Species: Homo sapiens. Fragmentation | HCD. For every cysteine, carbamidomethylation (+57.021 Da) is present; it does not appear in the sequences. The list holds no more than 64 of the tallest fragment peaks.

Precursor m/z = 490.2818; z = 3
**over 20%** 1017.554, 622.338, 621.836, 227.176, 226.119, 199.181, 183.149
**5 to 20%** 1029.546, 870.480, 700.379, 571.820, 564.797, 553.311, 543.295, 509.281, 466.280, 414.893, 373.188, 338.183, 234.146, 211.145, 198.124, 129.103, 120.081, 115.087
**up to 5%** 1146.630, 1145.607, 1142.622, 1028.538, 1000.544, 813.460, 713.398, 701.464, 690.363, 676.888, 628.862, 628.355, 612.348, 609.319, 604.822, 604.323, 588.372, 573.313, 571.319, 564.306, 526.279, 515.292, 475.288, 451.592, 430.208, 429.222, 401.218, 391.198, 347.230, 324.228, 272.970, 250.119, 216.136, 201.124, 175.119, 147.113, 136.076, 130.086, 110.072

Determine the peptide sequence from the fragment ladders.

With m/z 490.2818 and charge 3+, the precursor has a neutral mass of 1467.824 Da.

y series from the C-terminal end, starting value H2O + H+ (19.018):
y1 175.119: +156.101 = R
y2 338.183: +163.064 = Y
y3 466.280: +128.097 = K
y4 553.311: +87.031 = S
y5 700.379: +147.068 = F
y6 813.460: +113.081 = L/I
y7 870.480: +57.020 = G
y8 1017.554: +147.074 = F
y9 1145.607: +128.053 = Q
From the last y ion to the whole peptide (MH+): 323.22 = a stretch that the mass alone does not identify

Here is the b series, read from the N-terminus and starting from a proton (1.007):
b2 227.176: +226.169 = a mass that would fit L/I + L/I
b3 324.228: +97.052 = P

So far the sequence reads [gap 226.169]PQFGLFSKYR, with masses in place of the unread parts. L = Leu or Ile.

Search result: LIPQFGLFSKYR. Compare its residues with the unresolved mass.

The gap of 226.169 is LI, calculated 226.168.
Its calculated mass is 1467.824 Da, and the precursor gives 1467.824.

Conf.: confident
Peak assignments: immonium F = 120.081, immonium Y = 136.076, y1 = 175.119, internal IP-28 = 183.149, internal PQ-28 = 198.124, a2 = 199.181, internal IP = 211.145, internal SK = 216.136, internal PQ = 226.119, b2 = 227.176, b3 = 324.228, y2 = 338.183, internal PQF = 373.188, y10(3+) = 414.893, internal PQFG = 430.208, y3 = 466.280, y8(2+) = 509.281, internal PQFGL = 543.295, y4 = 553.311, y9-18(2+) = 564.306, y9-17(2+) = 564.797, y9(2+) = 573.313, y10(2+) = 621.836, y10(2+) iso1 = 622.338, internal PQFGLF = 690.363, y5 = 700.379, y6 = 813.460, y7 = 870.480, y8 = 1017.554, y9 = 1145.607